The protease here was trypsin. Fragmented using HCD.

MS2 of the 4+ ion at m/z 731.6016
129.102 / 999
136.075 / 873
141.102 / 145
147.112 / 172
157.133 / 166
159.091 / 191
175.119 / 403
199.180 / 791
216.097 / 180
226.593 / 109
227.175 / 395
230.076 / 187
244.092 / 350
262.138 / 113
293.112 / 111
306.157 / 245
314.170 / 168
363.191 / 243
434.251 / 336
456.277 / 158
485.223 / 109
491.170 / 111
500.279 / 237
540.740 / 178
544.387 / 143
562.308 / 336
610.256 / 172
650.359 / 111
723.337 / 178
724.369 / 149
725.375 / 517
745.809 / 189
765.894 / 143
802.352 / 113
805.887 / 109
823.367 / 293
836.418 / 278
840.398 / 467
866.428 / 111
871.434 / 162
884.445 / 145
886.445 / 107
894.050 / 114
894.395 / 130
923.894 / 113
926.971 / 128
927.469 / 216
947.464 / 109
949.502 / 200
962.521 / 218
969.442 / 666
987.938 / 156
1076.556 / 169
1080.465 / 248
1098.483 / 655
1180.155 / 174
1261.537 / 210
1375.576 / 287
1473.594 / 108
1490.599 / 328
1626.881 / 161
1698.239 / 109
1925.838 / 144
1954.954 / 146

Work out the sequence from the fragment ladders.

The precursor m/z of 731.6016 at charge 4+ translates to a neutral mass of 2922.377 Da.

y ions: C-terminus first, starting mass water plus a proton (19.018):
y1 175.119: +156.101 = R
y2 306.157: +131.038 = M
y3 434.251: +128.094 = K
y4 562.308: +128.057 = Q
y5 725.375: +163.067 = Y
y6 840.398: +115.023 = D
y7 969.442: +129.044 = E
y8 1098.483: +129.041 = E
y9 1261.537: +163.054 = Y
y10 1375.576: +114.039 = N
y11 1490.599: +115.023 = D
From the last y ion up to MH+: 1432.79 = residues left unassigned

Stepping through the b ions from the N-terminus, beginning from a proton (1.007):
b2 227.175: +226.168 = a gap consistent with L/I + L/I
b4 456.277: +229.102 = a gap (could be Q + T, in either order)
b(n) 836.418: +380.141 = residues left unassigned
b(n) 949.502: +113.084 = L/I
b(n) 1954.954: +1005.452 = residues left unassigned

b 949.502 plus y 1490.599 differs from the neutral mass plus two protons by 484.29 = residues left unassigned

Combined: (226.168 Da)(229.102 Da)(380.141 Da)L(484.29 Da)DNYEEDYQKMR. These steps give only the mass of each gap. Any L could be I.

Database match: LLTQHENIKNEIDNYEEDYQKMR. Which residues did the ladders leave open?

226.168 Da is LL, whose residues add up to 226.168.
229.102 Da is TQ, whose residues add up to 229.106.
380.141 Da is HEN, whose residues add up to 380.144.
484.29 Da is KNEI, whose residues add up to 484.265.
Total: 2922.382 Da calculated, 2922.377 Da from the precursor.

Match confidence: 99%
Labelled peaks: 175.119 [y1+], 306.157 [y2+], 434.251 [y3+], 562.308 [y4+], 725.375 [y5+], 363.191 [y5++], 840.398 [y6+], 969.442 [y7+], 485.223 [y7++], 1098.483 [y8+], 1261.537 [y9+], 1375.576 [y10+], 1490.599 [y11+], 745.809 [y11++], 802.352 [y12++], 923.894 [y14++], 987.938 [y15++], 823.367 [y19+++], 227.175 [b2+], 456.277 [b4+], 836.418 [b7+], 949.502 [b8+], 1954.954 [b16+], 1080.465 [y8-H2O+], 540.740 [y8-H2O++], 1473.594 [y11-NH3+], 765.894 [b13-H2O++], 199.180 [a2+], 216.097 [internal EN-CO], 230.076 [internal DN], 244.092 [internal EN], 293.112 [internal YE], 136.075 [Y immonium]